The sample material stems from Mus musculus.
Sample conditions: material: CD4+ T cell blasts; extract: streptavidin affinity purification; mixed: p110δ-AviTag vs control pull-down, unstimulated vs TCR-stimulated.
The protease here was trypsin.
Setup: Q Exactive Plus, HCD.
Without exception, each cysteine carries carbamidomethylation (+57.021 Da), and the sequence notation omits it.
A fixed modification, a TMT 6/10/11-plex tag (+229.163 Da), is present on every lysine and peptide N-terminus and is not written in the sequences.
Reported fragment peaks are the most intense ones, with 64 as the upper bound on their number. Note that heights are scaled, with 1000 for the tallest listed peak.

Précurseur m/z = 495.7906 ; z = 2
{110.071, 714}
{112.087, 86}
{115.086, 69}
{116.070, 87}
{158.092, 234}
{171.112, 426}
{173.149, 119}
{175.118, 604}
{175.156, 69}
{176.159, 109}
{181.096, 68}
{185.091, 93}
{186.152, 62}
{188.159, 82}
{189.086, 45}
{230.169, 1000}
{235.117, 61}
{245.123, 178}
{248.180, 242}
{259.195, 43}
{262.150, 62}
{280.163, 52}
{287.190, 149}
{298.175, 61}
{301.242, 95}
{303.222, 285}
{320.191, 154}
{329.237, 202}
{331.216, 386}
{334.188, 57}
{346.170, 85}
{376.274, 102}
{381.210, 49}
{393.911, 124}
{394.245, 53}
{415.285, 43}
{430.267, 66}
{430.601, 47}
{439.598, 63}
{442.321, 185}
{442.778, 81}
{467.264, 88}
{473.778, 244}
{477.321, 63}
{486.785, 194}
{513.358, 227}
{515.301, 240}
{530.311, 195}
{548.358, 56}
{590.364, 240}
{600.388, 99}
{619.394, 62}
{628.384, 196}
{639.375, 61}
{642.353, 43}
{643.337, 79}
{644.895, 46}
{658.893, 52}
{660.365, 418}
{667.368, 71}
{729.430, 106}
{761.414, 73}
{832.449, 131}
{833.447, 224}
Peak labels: imm(R-NH3) 112.087, y1-NH3 158.092, y1 175.118, tag ion 230.169, y2-NH3 245.123, y2 262.150, internal PSL-H2O 280.163, internal PSL 298.175, a1 303.222, b1 331.216, y3-NH3 346.170, precursor-H2O++ 486.785, b3 515.301, a4 600.388, b4 628.384, y6-H2O 642.353, y6-NH3 643.337, y6 660.365, b5 729.430
Plausible peptides:
#1 TPSLTSR, 99%
Chemical formula: C39[13C]4H76N11[15N]O14
Monoisotopic mass: 989.5708 Da
Explained intensity: 44%
Bonds covered: 5 of 6
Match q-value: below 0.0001
From protein: DENN domain-containing protein 1C (Dennd1c, Q8CFK6)
Protein positions: 495-501
Stretches of unproven order: P2-S3